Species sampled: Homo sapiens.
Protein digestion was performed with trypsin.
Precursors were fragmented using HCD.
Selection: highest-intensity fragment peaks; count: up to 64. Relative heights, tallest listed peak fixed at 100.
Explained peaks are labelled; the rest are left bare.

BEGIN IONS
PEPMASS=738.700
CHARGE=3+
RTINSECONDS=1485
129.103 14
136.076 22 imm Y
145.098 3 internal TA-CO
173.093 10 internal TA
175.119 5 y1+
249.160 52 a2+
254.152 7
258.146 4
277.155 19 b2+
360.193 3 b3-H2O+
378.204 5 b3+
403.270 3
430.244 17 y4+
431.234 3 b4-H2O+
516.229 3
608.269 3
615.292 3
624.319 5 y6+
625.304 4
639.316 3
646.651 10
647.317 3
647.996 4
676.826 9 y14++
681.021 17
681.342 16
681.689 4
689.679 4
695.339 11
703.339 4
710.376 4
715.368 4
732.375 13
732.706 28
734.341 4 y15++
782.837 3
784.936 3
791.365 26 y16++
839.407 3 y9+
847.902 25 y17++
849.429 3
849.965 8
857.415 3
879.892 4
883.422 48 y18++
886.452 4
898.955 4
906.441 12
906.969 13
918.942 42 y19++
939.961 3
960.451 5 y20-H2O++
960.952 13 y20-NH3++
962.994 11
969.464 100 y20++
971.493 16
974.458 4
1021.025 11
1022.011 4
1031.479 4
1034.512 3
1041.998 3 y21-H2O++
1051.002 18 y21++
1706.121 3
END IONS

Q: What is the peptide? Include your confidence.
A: IYTAALNDRDQGGGSAGHPASR
Confidence: 0.99
Also possible: none in contention

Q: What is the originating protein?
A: E3 ubiquitin-protein ligase MYCBP2 (MYCBP2, O75592), residues 80 to 101.

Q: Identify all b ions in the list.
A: b2 and b3.

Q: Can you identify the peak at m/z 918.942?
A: The peak at m/z 918.942 is y19++: the last 19 residues (AALNDRDQGGGSAGHPASR), charge 2+.

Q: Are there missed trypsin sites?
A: 1 skipped, after R9.